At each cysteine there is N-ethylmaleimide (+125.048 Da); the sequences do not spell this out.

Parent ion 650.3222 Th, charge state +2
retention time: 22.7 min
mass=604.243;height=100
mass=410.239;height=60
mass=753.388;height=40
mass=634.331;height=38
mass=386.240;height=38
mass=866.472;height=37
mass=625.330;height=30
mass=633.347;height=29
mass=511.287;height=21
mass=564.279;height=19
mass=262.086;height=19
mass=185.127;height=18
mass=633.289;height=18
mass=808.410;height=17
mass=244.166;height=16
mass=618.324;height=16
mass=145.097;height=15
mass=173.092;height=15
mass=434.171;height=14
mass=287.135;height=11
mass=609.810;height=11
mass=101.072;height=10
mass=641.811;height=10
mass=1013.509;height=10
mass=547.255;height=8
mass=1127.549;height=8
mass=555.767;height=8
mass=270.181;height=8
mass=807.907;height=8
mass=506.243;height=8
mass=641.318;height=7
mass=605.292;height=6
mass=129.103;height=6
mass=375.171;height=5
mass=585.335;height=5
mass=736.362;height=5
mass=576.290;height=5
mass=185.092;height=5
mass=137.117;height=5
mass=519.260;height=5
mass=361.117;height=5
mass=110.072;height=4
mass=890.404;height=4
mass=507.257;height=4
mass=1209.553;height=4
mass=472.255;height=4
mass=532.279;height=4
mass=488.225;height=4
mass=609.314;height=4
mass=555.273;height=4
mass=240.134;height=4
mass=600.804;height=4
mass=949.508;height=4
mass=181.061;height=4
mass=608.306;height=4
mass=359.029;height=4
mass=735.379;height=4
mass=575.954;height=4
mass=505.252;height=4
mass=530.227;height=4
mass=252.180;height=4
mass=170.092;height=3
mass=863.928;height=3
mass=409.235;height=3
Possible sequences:
1) TANM(ox)LQNTPQR(+10) [confident]
Monoisotopic mass: 1298.6277 Da
Mass error: +1.7 ppm
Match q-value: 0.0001
Protein: Related to the N terminus of tre oncogene, isoform F (RN-tre, A0A0B4KEQ5)
Location: 469-479
Precursor neutral mass: 1298.630 Da
Stretches of unproven order: T1-A2, P9-Q10
Matched peaks: [(101.072, "immonium Q"), (145.097, "a2"), (173.092, "b2"), (185.127, "y1"), (262.086, "int. NM(ox)"), (287.135, "b3"), (375.171, "int. NM(ox)L"), (410.239, "y3"), (434.171, "b4"), (507.257, "y8(2+)"), (511.287, "y4"), (519.260, "a5"), (530.227, "b5-17"), (532.279, "y9-64(2+)"), (547.255, "b5"), (555.273, "y9-18(2+)"), (555.767, "y9-17(2+)"), (564.279, "y9(2+)"), (608.306, "y5-17"), (618.324, "precursor-64(2+)"), (625.330, "y5"), (641.318, "precursor-18(2+)"), (641.811, "precursor-17(2+)"), (735.379, "y6-18"), (736.362, "y6-17"), (753.388, "y6"), (866.472, "y7"), (890.404, "b8"), (949.508, "y8-64"), (1013.509, "y8"), (1127.549, "y9")]

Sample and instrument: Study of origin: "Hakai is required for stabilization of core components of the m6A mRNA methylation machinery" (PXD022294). The biological source of the sample is Drosophila melanogaster. The digest was prepared with trypsin. Measured on Q Exactive Plus (HCD).